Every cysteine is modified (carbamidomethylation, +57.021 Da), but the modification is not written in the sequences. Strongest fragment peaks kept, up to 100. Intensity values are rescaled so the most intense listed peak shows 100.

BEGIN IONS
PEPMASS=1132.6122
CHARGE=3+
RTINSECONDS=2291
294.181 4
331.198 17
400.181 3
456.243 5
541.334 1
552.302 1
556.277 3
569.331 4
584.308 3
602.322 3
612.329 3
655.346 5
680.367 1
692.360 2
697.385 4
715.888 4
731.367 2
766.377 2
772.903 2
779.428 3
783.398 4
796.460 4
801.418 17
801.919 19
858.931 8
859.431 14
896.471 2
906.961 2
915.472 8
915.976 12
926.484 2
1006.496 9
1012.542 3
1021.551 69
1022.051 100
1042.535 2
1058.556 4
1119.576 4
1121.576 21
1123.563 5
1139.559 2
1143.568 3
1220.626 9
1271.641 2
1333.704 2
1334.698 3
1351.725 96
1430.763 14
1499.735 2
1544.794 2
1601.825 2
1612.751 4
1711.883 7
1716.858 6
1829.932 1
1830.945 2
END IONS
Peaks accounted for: 331.198 -> y3, 400.181 -> int. IN[Deamidated]GN, 584.308 -> y5-H2O, 602.322 -> y5, 715.888 -> y12^2, 731.367 -> y6, 772.903 -> y13^2, 801.418 -> y14^2, 801.919 -> y14^2+i, 858.931 -> y15^2, 859.431 -> y7, 906.961 -> y16-NH3^2, 915.472 -> y16^2, 915.976 -> y16^2+i, 1006.496 -> y8, 1012.542 -> y18-H2O^2, 1021.551 -> y18^2, 1022.051 -> y18^2+i, 1119.576 -> y9, 1220.626 -> y10, 1333.704 -> y11, 1334.698 -> y11+i, 1430.763 -> y12, 1544.794 -> y13, 1601.825 -> y14, 1716.858 -> y15, 1829.932 -> y16, 1830.945 -> y16+i
Suggested sequence: GKFHGTVKAENGKLVIN[Deamidated]GNPITIFQERDPSK
Posterior probability: 90%
Elemental formula: C151H243N43O46
Theoretical neutral mass: 3394.7997 Da
Error: +4.4 ppm
Share of listed intensity explained: 63%
Backbone bonds with an ion: 14 of 30
Protein: Glyceraldehyde-3-phosphate dehydrogenase (GAPDH, P04406)
Residues: 54-84
Protein's organism: Homo sapiens
Neutral mass: 3394.815 Da

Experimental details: The analysed material came from Homo sapiens. Fragmentation technique: HCD.